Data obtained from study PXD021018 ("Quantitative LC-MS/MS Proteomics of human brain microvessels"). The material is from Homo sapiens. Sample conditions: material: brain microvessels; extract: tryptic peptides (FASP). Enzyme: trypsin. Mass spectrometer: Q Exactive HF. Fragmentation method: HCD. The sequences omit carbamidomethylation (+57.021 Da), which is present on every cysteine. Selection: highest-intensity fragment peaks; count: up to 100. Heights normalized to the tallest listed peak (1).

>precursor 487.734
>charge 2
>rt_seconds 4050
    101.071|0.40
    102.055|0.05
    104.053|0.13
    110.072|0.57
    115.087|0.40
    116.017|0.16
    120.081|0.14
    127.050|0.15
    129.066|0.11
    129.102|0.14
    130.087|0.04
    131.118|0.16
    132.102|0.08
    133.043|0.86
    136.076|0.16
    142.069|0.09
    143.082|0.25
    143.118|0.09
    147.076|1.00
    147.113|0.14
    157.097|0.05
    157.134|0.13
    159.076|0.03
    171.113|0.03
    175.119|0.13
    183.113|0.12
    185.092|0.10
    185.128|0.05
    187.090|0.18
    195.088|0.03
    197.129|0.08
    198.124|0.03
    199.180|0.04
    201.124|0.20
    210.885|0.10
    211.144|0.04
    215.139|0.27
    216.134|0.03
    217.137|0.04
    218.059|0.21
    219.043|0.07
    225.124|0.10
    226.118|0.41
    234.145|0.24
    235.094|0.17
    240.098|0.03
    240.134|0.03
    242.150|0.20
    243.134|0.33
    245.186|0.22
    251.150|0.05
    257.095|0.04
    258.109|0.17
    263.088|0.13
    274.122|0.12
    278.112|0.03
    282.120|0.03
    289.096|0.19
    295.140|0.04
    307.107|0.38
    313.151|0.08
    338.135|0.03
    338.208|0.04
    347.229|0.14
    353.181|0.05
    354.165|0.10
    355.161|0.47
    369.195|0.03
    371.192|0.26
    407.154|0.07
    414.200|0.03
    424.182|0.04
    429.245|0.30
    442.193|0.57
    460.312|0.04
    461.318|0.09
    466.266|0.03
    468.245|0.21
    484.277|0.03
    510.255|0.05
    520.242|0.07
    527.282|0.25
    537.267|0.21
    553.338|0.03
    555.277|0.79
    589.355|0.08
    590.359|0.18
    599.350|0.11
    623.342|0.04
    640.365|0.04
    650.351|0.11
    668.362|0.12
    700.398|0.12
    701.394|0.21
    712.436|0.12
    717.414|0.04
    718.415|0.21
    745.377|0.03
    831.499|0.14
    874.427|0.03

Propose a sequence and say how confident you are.
SPQELLCGA
ID confidence: 99%

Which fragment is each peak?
{"147.076": "y_2", "307.107": "y_3", "185.092": "b_2", "313.151": "b_3", "442.193": "b_4", "555.277": "b_5", "668.362": "b_6", "129.066": "y_2-H2O", "289.096": "y_3-H2O", "295.140": "b_3-H2O", "424.182": "b_4-H2O", "537.267": "b_5-H2O", "650.351": "b_6-H2O", "157.097": "a_2", "414.200": "a_4", "527.282": "a_5", "640.365": "a_6", "353.181": "internal QEL-H2O", "355.161": "internal PQE", "371.192": "internal QEL", "468.245": "internal PQEL", "484.277": "internal QELL", "101.071": "Imm-Q", "102.055": "Imm-E", "133.043": "Imm-C(cam)"}

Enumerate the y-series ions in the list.
y2 and y3.

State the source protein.
Prothrombin (F2, P00734), residues 385 to 393 (shared; other genes: 1).

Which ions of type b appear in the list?
b2, b3, b4, b5 and b6.

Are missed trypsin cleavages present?
Zero missed sites.